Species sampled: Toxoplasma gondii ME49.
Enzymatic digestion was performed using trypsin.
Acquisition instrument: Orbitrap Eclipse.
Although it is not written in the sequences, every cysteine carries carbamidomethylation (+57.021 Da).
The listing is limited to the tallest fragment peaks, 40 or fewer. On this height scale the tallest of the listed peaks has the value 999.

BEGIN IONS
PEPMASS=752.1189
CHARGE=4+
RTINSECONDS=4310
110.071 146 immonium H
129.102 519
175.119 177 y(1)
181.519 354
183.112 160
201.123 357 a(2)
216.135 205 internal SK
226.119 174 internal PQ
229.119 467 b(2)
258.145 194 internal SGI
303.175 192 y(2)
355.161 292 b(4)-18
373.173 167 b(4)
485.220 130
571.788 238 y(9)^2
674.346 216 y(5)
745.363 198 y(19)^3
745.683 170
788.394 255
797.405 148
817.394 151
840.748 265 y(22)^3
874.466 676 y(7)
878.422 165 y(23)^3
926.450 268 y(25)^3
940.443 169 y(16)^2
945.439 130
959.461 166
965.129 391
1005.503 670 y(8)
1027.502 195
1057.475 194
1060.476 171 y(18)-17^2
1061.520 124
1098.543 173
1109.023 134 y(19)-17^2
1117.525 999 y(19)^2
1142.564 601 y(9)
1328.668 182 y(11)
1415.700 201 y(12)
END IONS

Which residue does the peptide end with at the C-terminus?
It is arginine (R).

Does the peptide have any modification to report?
No, none.

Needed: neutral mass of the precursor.
That works out to 3004.446 Da: (m/z − 1.00728) × 4.

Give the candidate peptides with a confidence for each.
IDSGIASKPQESETFSSVHMSILEEQR
How sure: 0.99

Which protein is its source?
PH domain-containing protein (TGME49_202120, S8GEJ5), residues 561 to 587.

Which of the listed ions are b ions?
b2 and b4.

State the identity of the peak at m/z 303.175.
The peak at m/z 303.175 belongs to y(2), i.e. the last 2 residues (QR), charge 1+.